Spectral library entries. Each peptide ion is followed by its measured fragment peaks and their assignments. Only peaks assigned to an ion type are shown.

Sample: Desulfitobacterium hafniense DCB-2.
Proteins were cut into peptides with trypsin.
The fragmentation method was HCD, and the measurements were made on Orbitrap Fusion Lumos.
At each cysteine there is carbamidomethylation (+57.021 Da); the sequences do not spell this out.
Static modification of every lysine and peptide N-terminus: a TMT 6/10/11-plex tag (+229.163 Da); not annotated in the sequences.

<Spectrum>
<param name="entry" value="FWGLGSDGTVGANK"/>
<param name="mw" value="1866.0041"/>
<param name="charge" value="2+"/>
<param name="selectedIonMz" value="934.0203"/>
<data>
  <p mz="230.172" intensity="100" assignment="cleaved tag"/>
  <p mz="349.247" intensity="24" assignment="a1+"/>
  <p mz="376.279" intensity="18" assignment="y1+"/>
  <p mz="377.242" intensity="47" assignment="b1+"/>
  <p mz="490.323" intensity="16" assignment="y2+"/>
  <p mz="535.328" intensity="12" assignment="a2+"/>
  <p mz="561.361" intensity="8" assignment="y3+"/>
  <p mz="563.323" intensity="20" assignment="b2+"/>
  <p mz="618.383" intensity="30" assignment="y4+"/>
  <p mz="620.345" intensity="35" assignment="b3+"/>
  <p mz="705.435" intensity="12" assignment="a4+"/>
  <p mz="717.452" intensity="12" assignment="y5+"/>
  <p mz="733.430" intensity="15" assignment="b4+"/>
  <p mz="790.452" intensity="9" assignment="b5+"/>
  <p mz="818.500" intensity="5" assignment="y6+"/>
  <p mz="849.489" intensity="4" assignment="a6+"/>
  <p mz="875.522" intensity="30" assignment="y7+"/>
  <p mz="877.484" intensity="5" assignment="b6+"/>
  <p mz="990.551" intensity="6" assignment="y8+"/>
  <p mz="992.512" intensity="29" assignment="b7+"/>
  <p mz="1049.534" intensity="7" assignment="b8+"/>
  <p mz="1077.583" intensity="7" assignment="y9+"/>
  <p mz="1122.587" intensity="8" assignment="a9+"/>
  <p mz="1132.571" intensity="4" assignment="b9-H2O+"/>
  <p mz="1134.605" intensity="17" assignment="y10+"/>
  <p mz="1150.583" intensity="13" assignment="b9+"/>
  <p mz="1247.688" intensity="5" assignment="y11+"/>
  <p mz="1249.651" intensity="5" assignment="b10+"/>
  <p mz="1304.711" intensity="12" assignment="y12+"/>
  <p mz="1306.672" intensity="5" assignment="b11+"/>
  <p mz="1490.791" intensity="6" assignment="y13+"/>
  <p mz="1491.761" intensity="3" assignment="b13+"/>
</data>
</Spectrum>
ID confidence: very high

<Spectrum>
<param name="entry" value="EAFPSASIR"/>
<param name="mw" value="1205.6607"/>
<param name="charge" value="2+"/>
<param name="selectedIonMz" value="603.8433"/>
<data>
  <p mz="158.094" intensity="18" assignment="y1-NH3+"/>
  <p mz="175.120" intensity="75" assignment="y1+"/>
  <p mz="230.172" intensity="86" assignment="cleaved tag"/>
  <p mz="331.221" intensity="25" assignment="a1+"/>
  <p mz="343.164" intensity="15" assignment="PSAS internal"/>
  <p mz="359.216" intensity="49" assignment="b1+"/>
  <p mz="402.259" intensity="15" assignment="a2+"/>
  <p mz="430.254" intensity="65" assignment="b2+"/>
  <p mz="549.328" intensity="21" assignment="a3+"/>
  <p mz="577.323" intensity="100" assignment="b3+"/>
  <p mz="594.837" intensity="15" assignment="p-H2O++"/>
  <p mz="613.335" intensity="16" assignment="y6-NH3+"/>
  <p mz="630.362" intensity="33" assignment="y6+"/>
  <p mz="743.400" intensity="17" assignment="b5-H2O+"/>
  <p mz="761.409" intensity="27" assignment="b5+"/>
  <p mz="777.431" intensity="20" assignment="y7+"/>
  <p mz="804.452" intensity="14" assignment="a6+"/>
  <p mz="832.445" intensity="24" assignment="b6+"/>
  <p mz="848.468" intensity="59" assignment="y8+"/>
  <p mz="901.469" intensity="19" assignment="b7-H2O+"/>
  <p mz="919.479" intensity="32" assignment="b7+"/>
</data>
</Spectrum>
ID confidence: very high

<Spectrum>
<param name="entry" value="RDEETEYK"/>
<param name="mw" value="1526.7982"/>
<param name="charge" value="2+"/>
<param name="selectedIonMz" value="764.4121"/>
<data>
  <p mz="230.172" intensity="61" assignment="cleaved tag"/>
  <p mz="376.279" intensity="28" assignment="y1+"/>
  <p mz="386.274" intensity="24" assignment="b1+"/>
  <p mz="484.275" intensity="15" assignment="b2-NH3+"/>
  <p mz="501.302" intensity="20" assignment="b2+"/>
  <p mz="539.343" intensity="36" assignment="y2+"/>
  <p mz="613.318" intensity="7" assignment="b3-NH3+"/>
  <p mz="630.345" intensity="10" assignment="b3+"/>
  <p mz="731.395" intensity="8" assignment="a4+"/>
  <p mz="755.406" intensity="14" assignment="p-H2O++"/>
  <p mz="755.898" intensity="100" assignment="p-NH3++"/>
  <p mz="759.388" intensity="15" assignment="b4+"/>
  <p mz="769.435" intensity="16" assignment="y4+"/>
  <p mz="898.479" intensity="13" assignment="y5+"/>
  <p mz="961.485" intensity="16" assignment="a6+"/>
  <p mz="972.454" intensity="17" assignment="b6-NH3+"/>
  <p mz="989.480" intensity="28" assignment="b6+"/>
  <p mz="1027.521" intensity="17" assignment="y6+"/>
  <p mz="1124.546" intensity="17" assignment="y7-H2O+"/>
  <p mz="1135.520" intensity="7" assignment="b7-NH3+"/>
  <p mz="1142.548" intensity="23" assignment="y7+"/>
  <p mz="1152.543" intensity="13" assignment="b7+"/>
</data>
</Spectrum>
ID confidence: very high